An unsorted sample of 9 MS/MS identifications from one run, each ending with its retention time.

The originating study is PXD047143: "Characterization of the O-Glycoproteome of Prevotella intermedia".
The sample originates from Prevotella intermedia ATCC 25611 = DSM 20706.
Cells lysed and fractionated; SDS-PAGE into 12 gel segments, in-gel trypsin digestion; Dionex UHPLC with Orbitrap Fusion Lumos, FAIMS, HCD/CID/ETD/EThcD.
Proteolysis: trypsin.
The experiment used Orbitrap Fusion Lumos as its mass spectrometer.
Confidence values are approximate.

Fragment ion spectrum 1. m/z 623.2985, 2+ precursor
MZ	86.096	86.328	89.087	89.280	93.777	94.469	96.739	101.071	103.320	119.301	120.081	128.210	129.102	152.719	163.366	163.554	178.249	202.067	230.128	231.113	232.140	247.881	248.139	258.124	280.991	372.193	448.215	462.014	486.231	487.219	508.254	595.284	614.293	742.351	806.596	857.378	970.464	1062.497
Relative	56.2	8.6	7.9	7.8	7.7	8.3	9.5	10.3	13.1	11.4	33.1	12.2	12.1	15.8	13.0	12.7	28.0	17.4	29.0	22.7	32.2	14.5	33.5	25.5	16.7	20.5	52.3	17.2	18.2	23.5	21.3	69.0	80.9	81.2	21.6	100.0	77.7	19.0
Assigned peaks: y(7) (857.38) | y(6) (742.35) | parent-18(2+) (614.29) | y(8) (970.46) | y(5) (595.28) | imm. L/I (86.10) | y(4) (448.22) | a(2) (248.14) | imm. F (120.08) | y(2) (232.14) | b(2)-18 (258.12) | b(4)-17 (487.22) | b(3)-17 (372.19) | b(4)-18 (486.23) | a(1) (101.07)
Candidate peptides:
#1 QFIDFFSEGR: 99%
tR = 46.6 min

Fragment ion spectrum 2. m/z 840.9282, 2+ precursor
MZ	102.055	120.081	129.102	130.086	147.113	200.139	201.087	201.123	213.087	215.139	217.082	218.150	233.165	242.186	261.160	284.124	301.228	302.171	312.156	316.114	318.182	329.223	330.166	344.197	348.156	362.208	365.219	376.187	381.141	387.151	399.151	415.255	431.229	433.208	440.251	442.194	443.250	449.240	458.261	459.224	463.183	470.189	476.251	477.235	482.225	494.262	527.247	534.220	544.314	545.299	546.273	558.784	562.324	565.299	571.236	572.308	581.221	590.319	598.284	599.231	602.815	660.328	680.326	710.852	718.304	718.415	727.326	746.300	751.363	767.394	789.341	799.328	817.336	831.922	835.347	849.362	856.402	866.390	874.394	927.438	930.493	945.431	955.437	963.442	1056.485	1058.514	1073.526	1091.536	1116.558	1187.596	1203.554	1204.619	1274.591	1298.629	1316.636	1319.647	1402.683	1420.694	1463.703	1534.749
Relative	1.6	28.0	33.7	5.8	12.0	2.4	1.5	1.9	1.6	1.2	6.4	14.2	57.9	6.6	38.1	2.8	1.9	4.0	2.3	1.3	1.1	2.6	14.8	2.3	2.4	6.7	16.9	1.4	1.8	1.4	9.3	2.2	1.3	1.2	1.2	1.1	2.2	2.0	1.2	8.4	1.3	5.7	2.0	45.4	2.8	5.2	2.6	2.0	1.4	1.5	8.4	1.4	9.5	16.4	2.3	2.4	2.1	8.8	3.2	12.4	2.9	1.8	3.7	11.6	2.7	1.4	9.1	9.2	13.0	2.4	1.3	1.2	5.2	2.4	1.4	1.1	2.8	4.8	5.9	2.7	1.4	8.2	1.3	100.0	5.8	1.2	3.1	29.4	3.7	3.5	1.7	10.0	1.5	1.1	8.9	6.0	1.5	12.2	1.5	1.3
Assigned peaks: y(9) (963.44) | a(2) (233.17) | b(4) (477.24) | b(2) (261.16) | y(1)-18 (129.10) | y(10) (1091.54) | imm. F (120.08) | y(3) (365.22) | y(5) (565.30) | ITD internal (330.17) | y(2) (218.15) | y(7) (751.36) | PDADAE internal (599.23) | y(13) (1420.69) | y(1) (147.11) | y(13)(2+) (710.85) | y(11) (1204.62) | a(5) (562.32) | PDAD internal (399.15) | b(12) (1316.64) | b(5) (590.32) | y(10)(2+) (546.27) | b(4)-18 (459.22) | y(9)-18 (945.43) | b(3) (362.21) | IK internal (242.19) | TD internal (217.08) | y(12) (1319.65) | y(1)-17 (130.09) | PDADA internal (470.19) | y(4) (494.26) | y(8) (866.39) | y(6) (680.33) | b(10) (1116.56) | b(11) (1187.60) | y(10)-18 (1073.53) | y(11)(2+) (602.82) | PDA internal (284.12) | y(9)(2+) (482.23) | y(2)-18 (200.14) | y(14)(2+) (767.39) | parent-18(2+) (831.92) | b(5)-18 (572.31) | AEF internal (348.16) | ITD-18 internal (312.16) | b(3)-18 (344.20) | ITDI internal (443.25) | a(4) (449.24) | y(4)-18 (476.25) | y(2)-17 (201.12) | y(12)(2+) (660.33) | PD internal (213.09) | imm. E (102.06) | y(13)-18 (1402.68) | b(13) (1463.70) | AE internal (201.09) | ADAE internal (387.15) | b(6) (718.42) | y(7)(2+) (376.19) | b(10)(2+) (558.78) | b(8) (930.49) | DAE internal (316.11) | DAEF internal (463.18) | b(14) (1534.75) | TDIK internal (458.26) | IT internal (215.14) | y(8)-17 (849.36) | b(12)-18 (1298.63)
Candidate peptides:
#1 FITDIKPDADAEFAK: 99%
tR = 36.6 min

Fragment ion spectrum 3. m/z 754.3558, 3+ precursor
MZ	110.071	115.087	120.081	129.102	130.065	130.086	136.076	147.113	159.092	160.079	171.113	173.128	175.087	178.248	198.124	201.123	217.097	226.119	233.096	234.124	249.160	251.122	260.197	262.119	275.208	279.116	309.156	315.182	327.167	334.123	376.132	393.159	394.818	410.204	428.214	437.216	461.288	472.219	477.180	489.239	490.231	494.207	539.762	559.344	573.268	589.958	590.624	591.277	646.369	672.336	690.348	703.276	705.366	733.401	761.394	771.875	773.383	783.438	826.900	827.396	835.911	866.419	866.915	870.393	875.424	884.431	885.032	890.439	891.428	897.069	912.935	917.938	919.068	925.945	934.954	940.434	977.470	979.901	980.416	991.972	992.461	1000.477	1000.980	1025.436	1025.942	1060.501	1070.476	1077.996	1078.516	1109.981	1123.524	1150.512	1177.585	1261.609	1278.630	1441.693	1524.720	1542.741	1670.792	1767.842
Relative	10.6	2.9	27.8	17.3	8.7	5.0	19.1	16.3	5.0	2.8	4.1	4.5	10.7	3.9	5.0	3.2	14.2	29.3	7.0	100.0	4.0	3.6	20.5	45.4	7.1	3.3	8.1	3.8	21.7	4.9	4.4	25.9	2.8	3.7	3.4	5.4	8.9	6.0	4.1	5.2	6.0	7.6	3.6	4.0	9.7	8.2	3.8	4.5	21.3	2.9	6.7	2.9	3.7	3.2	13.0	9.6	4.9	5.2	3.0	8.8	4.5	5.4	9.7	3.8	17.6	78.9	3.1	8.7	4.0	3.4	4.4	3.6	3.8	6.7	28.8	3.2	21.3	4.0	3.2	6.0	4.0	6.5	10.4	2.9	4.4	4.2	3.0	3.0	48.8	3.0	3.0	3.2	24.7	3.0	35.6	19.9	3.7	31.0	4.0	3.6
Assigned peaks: a(2) (234.12) | y(15)(2+) (884.43) | y(9) (1078.52) | b(2) (262.12) | y(11) (1278.63) | y(13) (1542.74) | PQ internal (226.12) | y(16)(2+) (934.95) | imm. F (120.08) | b(3) (393.16) | y(10) (1177.59) | TPQ internal (327.17) | y(5) (646.37) | y(8) (977.47) | y(12) (1441.69) | imm. Y (136.08) | y(15)-18(2+) (875.42) | y(1)-18 (129.10) | y(1) (147.11) | y(6) (761.39) | y(17)(2+) M+1 (1000.98) | y(13)(2+) (771.88) | y(3) (461.29) | y(14)-17(2+) (827.40) | y(7) (890.44) | TPQ-18 internal (309.16) | b(4) (494.21) | y(2) (275.21) | MT internal (233.10) | y(16)-18(2+) (925.95) | PQTYTV internal (690.35) | y(17)(2+) (1000.48) | PQTY internal (490.23) | y(8)(2+) (489.24) | imm. W (159.09) | y(1)-17 (130.09) | PQ-28 internal (198.12) | PQTYT internal (591.28) | TV-28 internal (173.13) | y(14)(2+) (835.91) | b(3)-17 (376.13) | y(9)-18 (1060.50) | b(4)-17 (477.18) | y(14) (1670.79) | WK internal (315.18) | y(13)-18 (1524.72) | y(15) (1767.84) | FM-28 internal (251.12) | y(9)(2+) (539.76) | TPQT internal (428.21) | FM internal (279.12) | TV internal (201.12) | y(14)-18(2+) (826.90) | y(11)-17 (1261.61)
Candidate peptides:
#1 NFMTPQTYTVTSEDGQWKK: 99%
tR = 35.0 min

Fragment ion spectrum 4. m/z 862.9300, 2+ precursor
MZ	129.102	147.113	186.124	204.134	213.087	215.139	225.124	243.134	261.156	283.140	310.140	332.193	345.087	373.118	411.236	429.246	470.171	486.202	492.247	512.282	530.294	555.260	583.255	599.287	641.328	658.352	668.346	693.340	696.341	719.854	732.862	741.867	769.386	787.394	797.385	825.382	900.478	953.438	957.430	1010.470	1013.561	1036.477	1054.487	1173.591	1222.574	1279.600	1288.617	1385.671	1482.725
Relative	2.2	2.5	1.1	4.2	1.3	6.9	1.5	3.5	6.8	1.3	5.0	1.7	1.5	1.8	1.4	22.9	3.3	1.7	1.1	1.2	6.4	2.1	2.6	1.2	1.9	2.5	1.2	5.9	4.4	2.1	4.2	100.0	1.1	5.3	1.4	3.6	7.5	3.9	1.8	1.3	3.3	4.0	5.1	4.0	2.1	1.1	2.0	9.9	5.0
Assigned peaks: y(14)(2+) (741.87) | y(5) (429.25) | y(13) (1385.67) | y(9) (900.48) | a(2) (215.14) | y(3) (261.16) | y(6) (530.29) | y(13)(2+) (693.34) | y(8) (787.39) | PPD internal (310.14) | y(14) (1482.73) | PPDC(+57.02)IL internal (696.34) | y(2) (204.13) | y(14)-18(2+) (732.86) | y(11) (1173.59) | b(7) (825.38) | b(2) (243.13) | y(10) (1013.56) | PPDC(+57.02) internal (470.17) | PPDC(+57.02)I internal (583.26) | y(1) (147.11) | y(7) (658.35) | y(1)-18 (129.10) | y(12) (1288.62) | y(7)-17 (641.33) | PDC(+57.02) internal (373.12) | PDC(+57.02)I internal (486.20) | y(4) (332.19) | b(2)-18 (225.12) | a(7) (797.39) | PAGG internal (283.14) | PD internal (213.09) | y(6)-18 (512.28) | PDC(+57.02)IL internal (599.29) | y(8)-18 (769.39) | y(2)-18 (186.12)
Candidate peptides:
#1 ELPPDC(+57.02)ILEQTPAGGK: 99%
tR = 38.2 min

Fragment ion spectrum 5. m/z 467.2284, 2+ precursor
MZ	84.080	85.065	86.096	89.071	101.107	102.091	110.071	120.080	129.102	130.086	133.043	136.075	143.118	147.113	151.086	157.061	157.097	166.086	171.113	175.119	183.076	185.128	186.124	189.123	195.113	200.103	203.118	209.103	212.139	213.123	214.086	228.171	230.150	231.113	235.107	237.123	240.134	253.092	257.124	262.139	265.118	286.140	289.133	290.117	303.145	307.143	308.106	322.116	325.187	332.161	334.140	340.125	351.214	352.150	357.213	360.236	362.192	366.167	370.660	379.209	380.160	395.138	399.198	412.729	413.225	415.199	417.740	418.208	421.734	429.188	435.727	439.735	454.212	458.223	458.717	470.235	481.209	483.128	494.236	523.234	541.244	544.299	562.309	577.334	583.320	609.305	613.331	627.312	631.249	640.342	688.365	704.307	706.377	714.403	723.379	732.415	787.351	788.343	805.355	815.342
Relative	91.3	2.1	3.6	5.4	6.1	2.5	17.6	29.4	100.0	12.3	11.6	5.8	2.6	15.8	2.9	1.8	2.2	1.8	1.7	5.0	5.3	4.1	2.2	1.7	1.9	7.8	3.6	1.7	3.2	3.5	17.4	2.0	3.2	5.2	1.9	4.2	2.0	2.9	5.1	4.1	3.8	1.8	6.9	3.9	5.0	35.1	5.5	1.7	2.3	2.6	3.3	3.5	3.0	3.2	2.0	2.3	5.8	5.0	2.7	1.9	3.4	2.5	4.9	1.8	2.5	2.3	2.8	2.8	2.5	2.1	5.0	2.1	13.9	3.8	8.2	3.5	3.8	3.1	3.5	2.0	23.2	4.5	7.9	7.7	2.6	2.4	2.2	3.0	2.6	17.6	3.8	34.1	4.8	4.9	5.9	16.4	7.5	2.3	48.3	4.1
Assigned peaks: y(1)-18 (129.10) | imm. K-17 (84.08) | y(6) (805.36) | y(2) (307.14) | y(5) (704.31) | imm. F (120.08) | y(4) (541.24) | y(1) (147.11) | y(3) (454.21) | y(1)-17 (130.09) | imm. C(cam) (133.04) | parent-17(2+) (458.72) | b(6) (787.35) | y(2)-18 (289.13) | a(1) (101.11) | imm. Y (136.08) | y(2)-17 (290.12) | parent-18(2+) (458.22) | b(2)-17 (213.12) | TYS-18 internal (334.14) | b(2)-18 (212.14) | b(2) (230.15) | TYS internal (352.15) | b(5) (627.31) | SFC(+57.02) internal (395.14) | b(5)-18 (609.31) | y(4)-18 (523.23)
Candidate peptides:
#1 KTYSFC(+57.02)K: 99%
Apparently also in the isolation window: FM(+15.99)GLAHDK, charge 2, m/z 467.73; its peaks: y(2) (262.14) | y(3) (399.20) | y(4) (470.24) | y(5) (583.32) | y(6) (640.34) | b(7) (788.34)
tR = 20.1 min

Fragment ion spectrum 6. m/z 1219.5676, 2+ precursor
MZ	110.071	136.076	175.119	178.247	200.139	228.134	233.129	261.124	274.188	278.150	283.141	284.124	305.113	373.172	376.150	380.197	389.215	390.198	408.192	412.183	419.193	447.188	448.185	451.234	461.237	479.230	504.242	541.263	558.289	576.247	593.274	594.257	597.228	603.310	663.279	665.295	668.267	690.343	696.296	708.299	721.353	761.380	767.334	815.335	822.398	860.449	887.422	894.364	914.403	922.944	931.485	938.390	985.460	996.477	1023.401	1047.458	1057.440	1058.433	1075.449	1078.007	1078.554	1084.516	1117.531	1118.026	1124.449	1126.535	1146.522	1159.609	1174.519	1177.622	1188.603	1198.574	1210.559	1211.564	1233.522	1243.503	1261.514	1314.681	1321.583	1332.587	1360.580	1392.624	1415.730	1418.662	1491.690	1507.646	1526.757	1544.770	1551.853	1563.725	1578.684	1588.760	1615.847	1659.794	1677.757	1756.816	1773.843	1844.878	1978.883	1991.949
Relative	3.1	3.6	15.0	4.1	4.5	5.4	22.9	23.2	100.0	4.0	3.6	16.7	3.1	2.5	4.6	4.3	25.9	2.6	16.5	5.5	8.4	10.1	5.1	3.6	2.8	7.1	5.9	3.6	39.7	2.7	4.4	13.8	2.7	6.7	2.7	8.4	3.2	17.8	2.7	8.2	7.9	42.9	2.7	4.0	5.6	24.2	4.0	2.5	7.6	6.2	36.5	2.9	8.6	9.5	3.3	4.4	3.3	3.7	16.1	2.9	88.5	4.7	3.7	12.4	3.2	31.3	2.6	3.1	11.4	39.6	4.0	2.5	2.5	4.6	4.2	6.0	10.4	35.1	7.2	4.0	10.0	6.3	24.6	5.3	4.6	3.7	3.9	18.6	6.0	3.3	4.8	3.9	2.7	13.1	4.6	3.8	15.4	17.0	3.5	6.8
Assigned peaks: y(2) (274.19) | y(10) (1078.55) | y(7) (761.38) | y(11) (1177.62) | y(9) (931.49) | y(12) (1314.68) | y(20)(2+) (1126.54) | y(3) (389.22) | y(13) (1415.73) | y(8) (860.45) | PY internal (261.12) | PY-28 internal (233.13) | y(14) (1544.77) | y(6) (690.34) | y(17) (1844.88) | b(3) (284.12) | PYF internal (408.19) | y(16) (1773.84) | y(1) (175.12) | b(5) (594.26) | y(15) (1659.79) | y(20)-17(2+) (1118.03) | b(11) (1261.51) | b(4) (447.19) | b(12) (1360.58) | y(18)(2+) (996.48) | a(4) (419.19) | b(6) (665.30) | PYFAND internal (708.30) | PYFA internal (479.23) | y(18) (1991.95) | y(5) (603.31) | y(17)(2+) (922.94) | b(11)-18 (1243.50) | y(4) (504.24) | FAND internal (448.19) | b(14) (1578.68) | b(15) (1677.76) | DPY internal (376.15) | PYFAN internal (593.27) | a(11) (1233.52) | y(16)(2+) (887.42) | a(12) (1332.59) | y(14)-18 (1526.76) | y(16)-17 (1756.82) | b(13) (1507.65) | y(20)-18(2+) (1117.53) | imm. Y (136.08) | b(9) (1023.40) | b(10) (1124.45) | imm. H (110.07) | y(11)-18 (1159.61) | y(19)(2+) (1078.01) | b(5)-18 (576.25) | parent-18(2+) (1210.56) | b(8) (894.36) | ASVD internal (373.17)
Candidate peptides:
#1 ADPYFANDETHVFAVASVDDVR: 99%
Apparently also in the isolation window: NLTNSSSFGLGYNVYTYPANEK, charge 2, m/z 1220.07; its peaks: b(2) (228.13) | y(3) (390.20) | y(4) (461.24) | y(5) (558.29) | y(6) (721.35) | y(7) (822.40) | y(8) (985.46) | y(10) (1198.57) | y(12) (1418.66) | y(14) (1588.76)
tR = 43.8 min

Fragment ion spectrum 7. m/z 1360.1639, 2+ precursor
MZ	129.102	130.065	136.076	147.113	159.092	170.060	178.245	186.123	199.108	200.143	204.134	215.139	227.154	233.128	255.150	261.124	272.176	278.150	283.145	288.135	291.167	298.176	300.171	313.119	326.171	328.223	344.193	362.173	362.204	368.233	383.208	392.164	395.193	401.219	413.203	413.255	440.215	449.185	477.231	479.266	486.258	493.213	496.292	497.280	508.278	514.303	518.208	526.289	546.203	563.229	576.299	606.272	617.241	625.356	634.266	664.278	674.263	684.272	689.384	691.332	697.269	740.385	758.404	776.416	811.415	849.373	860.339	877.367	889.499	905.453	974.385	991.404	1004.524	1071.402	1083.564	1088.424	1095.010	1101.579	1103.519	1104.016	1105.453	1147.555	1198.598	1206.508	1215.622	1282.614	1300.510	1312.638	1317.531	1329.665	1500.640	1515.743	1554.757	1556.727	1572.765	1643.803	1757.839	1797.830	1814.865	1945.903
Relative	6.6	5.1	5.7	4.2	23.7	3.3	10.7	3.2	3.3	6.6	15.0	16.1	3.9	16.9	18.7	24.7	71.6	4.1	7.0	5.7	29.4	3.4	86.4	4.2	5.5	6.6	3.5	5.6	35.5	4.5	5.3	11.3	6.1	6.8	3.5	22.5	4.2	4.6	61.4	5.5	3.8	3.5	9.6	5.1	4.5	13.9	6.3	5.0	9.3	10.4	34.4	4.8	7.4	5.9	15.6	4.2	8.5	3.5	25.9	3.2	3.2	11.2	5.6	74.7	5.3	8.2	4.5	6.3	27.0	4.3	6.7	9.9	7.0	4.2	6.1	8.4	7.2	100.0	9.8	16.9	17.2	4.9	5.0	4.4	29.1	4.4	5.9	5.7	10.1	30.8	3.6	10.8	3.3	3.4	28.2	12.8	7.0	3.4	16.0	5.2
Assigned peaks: y(11) (1101.58) | b(2) (300.17) | y(8) (776.42) | a(2) (272.18) | y(5) (477.23) | y(4) (362.20) | y(6) (576.30) | y(13) (1329.67) | y(3) (291.17) | y(12) (1215.62) | y(15) (1572.77) | y(9) (889.50) | y(7) (689.38) | PY internal (261.12) | imm. W (159.09) | b(3) (413.26) | y(21)(2+) M+1 (1104.02) | PY-28 internal (233.13) | LT internal (215.14) | y(18) (1814.87) | PYMGNA internal (634.27) | y(2) (204.13) | b(4) (514.30) | y(16) (1643.80) | PYM internal (392.16) | y(14) (1515.74) | PYMGN internal (563.23) | y(21)(2+) (1103.52) | b(4)-18 (496.29) | y(21)-17(2+) (1095.01) | y(10) (1004.52) | y(17) (1757.84) | y(1)-18 (129.10) | LLT internal (328.22) | y(11)-18 (1083.56) | PDISLV internal (625.36) | y(13)-17 (1312.64) | imm. Y (136.08) | TPY internal (362.17) | y(8)-18 (758.40) | PDI internal (326.17) | y(19) (1945.90) | y(12)-17 (1198.60) | PDISL internal (526.29) | b(10) (1147.56) | PYMG internal (449.19) | b(7) (905.45) | NPDI internal (440.22) | y(1) (147.11) | PDIS internal (413.20) | TPYM internal (493.21) | y(4)-18 (344.19) | y(18)-17 (1797.83) | TP internal (199.11) | y(15)-18 (1554.76) | y(2)-18 (186.12)
Candidate peptides:
#1 WLLTPYMGNAGWNNPDISLVDASGK: 99%
tR = 56.6 min

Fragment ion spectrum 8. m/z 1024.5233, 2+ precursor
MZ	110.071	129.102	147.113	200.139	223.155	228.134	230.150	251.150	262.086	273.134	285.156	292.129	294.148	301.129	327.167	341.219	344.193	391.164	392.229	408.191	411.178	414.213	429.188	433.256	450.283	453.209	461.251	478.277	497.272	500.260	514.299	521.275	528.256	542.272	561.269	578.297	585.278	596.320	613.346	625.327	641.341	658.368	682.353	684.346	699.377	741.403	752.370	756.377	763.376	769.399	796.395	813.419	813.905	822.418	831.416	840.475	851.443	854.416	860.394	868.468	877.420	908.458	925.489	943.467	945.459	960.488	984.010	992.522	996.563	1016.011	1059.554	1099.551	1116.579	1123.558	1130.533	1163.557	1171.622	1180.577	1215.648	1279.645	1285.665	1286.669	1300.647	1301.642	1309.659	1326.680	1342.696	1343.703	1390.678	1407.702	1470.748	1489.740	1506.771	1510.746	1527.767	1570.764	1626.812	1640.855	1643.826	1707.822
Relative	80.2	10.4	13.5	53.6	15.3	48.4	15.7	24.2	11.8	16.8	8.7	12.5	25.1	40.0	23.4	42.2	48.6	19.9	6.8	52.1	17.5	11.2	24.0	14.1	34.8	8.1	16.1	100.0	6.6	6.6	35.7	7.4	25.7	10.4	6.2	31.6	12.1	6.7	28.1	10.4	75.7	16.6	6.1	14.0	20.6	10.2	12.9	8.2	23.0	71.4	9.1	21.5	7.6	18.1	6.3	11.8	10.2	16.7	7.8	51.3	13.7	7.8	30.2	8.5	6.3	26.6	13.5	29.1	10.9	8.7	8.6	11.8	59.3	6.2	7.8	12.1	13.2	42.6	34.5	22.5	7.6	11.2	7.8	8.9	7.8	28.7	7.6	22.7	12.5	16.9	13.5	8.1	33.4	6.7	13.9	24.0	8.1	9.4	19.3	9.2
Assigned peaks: b(4) (478.28) | imm. H (110.07) | b(5) (641.34) | b(6) (769.40) | y(11)-64 (1116.58) | a(2) (200.14) | y(3) (408.19) | b(7) (868.47) | y(3)-64 (344.19) | b(2) (228.13) | y(11) (1180.58) | b(3) (341.22) | HY internal (301.13) | y(5)-64 (514.30) | a(4) (450.28) | y(12)-64 (1215.65) | y(14)-64 (1506.77) | y(5) (578.30) | b(8) (925.49) | parent-64(2+) (992.52) | a(5) (613.35) | y(9)-64 (960.49) | HYQV internal (528.26) | y(2) (294.15) | LH internal (251.15) | HYQ internal (429.19) | y(14) (1570.76) | y(7) (763.38) | y(13)-64 (1343.70) | y(12) (1279.65) | y(8)-64 (813.42) | y(7)-64 (699.38) | y(3)-17 (391.16) | y(15)-64 (1643.83) | y(15)-64(2+) (822.42) | y(13) (1407.70) | HY-28 internal (273.13) | y(15)(2+) (854.42) | b(4)-17 (461.25) | y(2)-64 (230.15) | LH-28 internal (223.16) | b(14) (1527.77) | y(8) (877.42) | y(1) (147.11) | b(13) (1470.75) | b(10) (1171.62) | b(6)-17 (752.37) | y(13)-17 (1390.68) | YQ internal (292.13) | y(11)-17 (1163.56) | NM(+15.99) internal (262.09) | a(7) (840.48) | LHY internal (414.21) | b(11) M+1 (1286.67) | LHYQ internal (542.27) | y(1)-18 (129.10) | a(6) (741.40) | b(7)-17 (851.44) | b(15) (1640.86) | y(15) (1707.82) | parent-17(2+) (1016.01) | QVG internal (285.16) | y(10)-64 (1059.55) | b(8)-17 (908.46) | y(8)-17 (860.39) | b(11) (1285.67) | b(12) (1342.70) | y(4) (521.28) | b(14)-17 (1510.75) | y(10) (1123.56) | y(5)-17 (561.27)
Candidate peptides:
#1 NLLHYQVGVFNGQGINM(+15.99)K: 99%
tR = 37.3 min

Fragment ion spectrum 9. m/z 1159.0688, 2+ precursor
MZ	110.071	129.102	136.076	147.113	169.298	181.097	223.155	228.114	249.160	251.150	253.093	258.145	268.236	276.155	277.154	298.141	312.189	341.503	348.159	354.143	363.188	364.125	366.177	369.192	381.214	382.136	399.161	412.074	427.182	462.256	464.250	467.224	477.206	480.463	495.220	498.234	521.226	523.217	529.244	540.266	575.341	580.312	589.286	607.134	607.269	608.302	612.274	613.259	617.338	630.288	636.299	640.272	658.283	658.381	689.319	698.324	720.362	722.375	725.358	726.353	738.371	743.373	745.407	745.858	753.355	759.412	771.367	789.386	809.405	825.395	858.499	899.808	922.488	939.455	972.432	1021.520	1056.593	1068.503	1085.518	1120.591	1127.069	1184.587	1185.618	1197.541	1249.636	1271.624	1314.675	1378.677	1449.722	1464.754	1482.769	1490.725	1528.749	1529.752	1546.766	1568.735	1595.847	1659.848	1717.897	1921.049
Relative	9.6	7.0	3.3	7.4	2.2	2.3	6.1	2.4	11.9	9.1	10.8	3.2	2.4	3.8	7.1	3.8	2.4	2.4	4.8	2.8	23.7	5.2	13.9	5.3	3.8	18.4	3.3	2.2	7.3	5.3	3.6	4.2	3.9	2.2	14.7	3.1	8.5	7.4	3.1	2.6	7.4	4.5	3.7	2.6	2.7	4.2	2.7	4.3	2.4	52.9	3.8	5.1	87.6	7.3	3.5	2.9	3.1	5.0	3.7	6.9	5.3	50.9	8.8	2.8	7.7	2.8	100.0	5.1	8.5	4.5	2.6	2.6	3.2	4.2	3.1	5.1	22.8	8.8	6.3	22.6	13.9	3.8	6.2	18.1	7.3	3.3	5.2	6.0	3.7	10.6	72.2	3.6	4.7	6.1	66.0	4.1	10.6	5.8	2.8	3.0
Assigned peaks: b(6) (771.37) | b(5) (658.28) | y(14)-64 (1482.77) | y(14) (1546.77) | a(5) (630.29) | a(6) (743.37) | y(3) (363.19) | y(10)-64 (1056.59) | y(10) (1120.59) | EDH internal (382.14) | b(10) (1197.54) | IEDH internal (495.22) | DHL internal (366.18) | parent-64(2+) (1127.07) | a(2) (249.16) | DH internal (253.09) | y(15)-64 (1595.85) | imm. H (110.07) | HL internal (251.15) | b(9) (1068.50) | y(7)-64 (745.41) | y(7) (809.41) | b(4) (521.23) | b(6)-18 (753.36) | y(1) (147.11) | y(5) (575.34) | PAEE internal (427.18) | y(6)-64 (658.38) | y(11) (1249.64) | b(2) (277.15) | y(1)-18 (129.10) | y(14)-17 (1529.75) | HL-28 internal (223.16) | y(12) (1378.68) | y(15) (1659.85) | y(4) (462.26) | y(12)-64 (1314.68) | EDH-18 internal (364.13) | b(5)-18 (640.27) | y(6) (722.38) | LSM(+15.99) internal (348.16) | y(14)-18 (1528.75) | b(8) (939.46) | PAE internal (298.14) | y(2) (276.16) | y(13)(2+) (725.36) | y(13) (1449.72) | b(13)-18 (1490.73) | b(12)-18(2+) (689.32) | imm. Y (136.08) | y(2)-18 (258.15) | y(8) (922.49) | b(12)(2+) (698.32) | b(13)-18(2+) (745.86) | PTL internal (312.19)
Candidate peptides:
#1 YIEDHLPAEEPTLSM(+15.99)LVSEK: 99%
tR = 42.5 min